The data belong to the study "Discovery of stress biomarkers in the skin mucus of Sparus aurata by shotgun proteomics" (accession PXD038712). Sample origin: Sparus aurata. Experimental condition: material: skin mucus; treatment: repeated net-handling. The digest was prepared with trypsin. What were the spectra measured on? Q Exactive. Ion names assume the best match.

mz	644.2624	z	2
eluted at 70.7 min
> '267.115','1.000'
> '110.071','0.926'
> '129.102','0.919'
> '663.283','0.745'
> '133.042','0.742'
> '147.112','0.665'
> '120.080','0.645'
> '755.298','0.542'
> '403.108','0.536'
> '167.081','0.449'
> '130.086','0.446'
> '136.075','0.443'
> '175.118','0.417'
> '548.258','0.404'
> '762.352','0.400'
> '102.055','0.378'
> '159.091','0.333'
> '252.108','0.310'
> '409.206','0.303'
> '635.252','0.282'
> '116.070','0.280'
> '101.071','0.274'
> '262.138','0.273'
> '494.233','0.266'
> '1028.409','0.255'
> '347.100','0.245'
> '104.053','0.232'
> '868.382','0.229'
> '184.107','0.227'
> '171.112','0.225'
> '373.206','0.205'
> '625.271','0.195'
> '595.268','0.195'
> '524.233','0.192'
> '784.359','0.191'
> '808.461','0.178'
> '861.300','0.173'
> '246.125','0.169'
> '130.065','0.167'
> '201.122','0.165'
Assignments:
- 147.112: y1 +K
- 262.138: y2 +D
- 409.206: y3 +F
- 524.233: y4 +D
- 595.268: y5 +A
- 755.298: y6 +C[Carbamidomethyl]
- 868.382: y7 +I
- 1028.409: y8 +C[Carbamidomethyl]
- 129.102: y1-H2O
- 130.086: y1-NH3
- 403.108: b3-NH3
- 861.300: b7-H2O
- 101.071: a1
- 635.252: p-H2O++
- 347.100: internal C[Carbamidomethyl]AD
- 104.053: immonium M
- 120.080: immonium F
- 133.042: immonium C(cam)
Sequences that fit:
1) QMC[Carbamidomethyl]IC[Carbamidomethyl]ADFDK [99%]
Mods: carbamidomethylation on C3 and carbamidomethylation on C5
Monoisotopic mass: 1286.5094 Da
Mass error: +0.7 ppm
Matched intensity: 47%
Protein: Aspartate--tRNA ligase, cytoplasmic (DARS1, A0A671XKG4)
Residues: 285-294
Observed mass: 1286.510 Da